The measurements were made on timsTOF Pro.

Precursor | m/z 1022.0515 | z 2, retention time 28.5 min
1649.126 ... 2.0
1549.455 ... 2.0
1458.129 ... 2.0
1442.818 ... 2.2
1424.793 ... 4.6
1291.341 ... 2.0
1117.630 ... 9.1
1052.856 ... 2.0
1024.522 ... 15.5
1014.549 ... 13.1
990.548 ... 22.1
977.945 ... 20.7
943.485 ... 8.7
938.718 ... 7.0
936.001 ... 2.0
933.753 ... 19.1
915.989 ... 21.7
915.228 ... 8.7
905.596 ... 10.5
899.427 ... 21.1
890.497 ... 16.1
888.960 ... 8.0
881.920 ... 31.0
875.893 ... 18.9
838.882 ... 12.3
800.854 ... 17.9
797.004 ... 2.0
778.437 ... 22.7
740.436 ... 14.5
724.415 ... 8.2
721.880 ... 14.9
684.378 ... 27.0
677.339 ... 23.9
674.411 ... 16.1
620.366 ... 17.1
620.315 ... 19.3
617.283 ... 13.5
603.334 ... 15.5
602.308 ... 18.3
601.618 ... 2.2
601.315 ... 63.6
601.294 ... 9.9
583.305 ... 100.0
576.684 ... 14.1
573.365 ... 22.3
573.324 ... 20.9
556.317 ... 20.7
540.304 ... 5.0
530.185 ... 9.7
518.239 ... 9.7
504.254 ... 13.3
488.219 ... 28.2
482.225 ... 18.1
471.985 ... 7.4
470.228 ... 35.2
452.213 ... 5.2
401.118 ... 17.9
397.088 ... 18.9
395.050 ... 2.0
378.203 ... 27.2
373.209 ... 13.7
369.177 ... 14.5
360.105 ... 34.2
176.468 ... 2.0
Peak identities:
mz,ion
573.37,y5
674.41,y6 +T
890.50,y8 +DT
1117.63,y10 +QV
778.44,y14^2
601.32,b6
1424.79,y13-H2O
369.18,b4-H2O
470.23,b5-H2O
583.31,b6-H2O
573.32,a6
Best match: TIGDTIPDLQVDTTQGKIK
Assignment confidence: 65%
Not ruled out: nothing close